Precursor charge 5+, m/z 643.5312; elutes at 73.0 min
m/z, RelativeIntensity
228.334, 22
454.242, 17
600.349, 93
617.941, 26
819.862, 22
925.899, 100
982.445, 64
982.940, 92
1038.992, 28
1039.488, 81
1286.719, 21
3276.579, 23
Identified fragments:
* 600.349 = y(5)
* 819.862 = b(13)²⁺
* 925.899 = b(15)²⁺
* 982.445 = b(16)²⁺
* 1038.992 = b(17)²⁺
* 454.242 = PAWV internal
* 982.940 = b(16)²⁺ M+1
Peptide: SKEEAHDYRYFPDPDLLPLVLDPAWVK
Match confidence: 0.60
Observed mass: 3212.620 Da

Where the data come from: The analysed material came from Caulobacter vibrioides. Experimental condition: strain: NA1000 derivative; material: cells; extract: anti-FLAG co-immunoprecipitation after formaldehyde crosslinking. The protein sample was treated with trypsin for digestion. Acquired on Q Exactive Plus with HCD.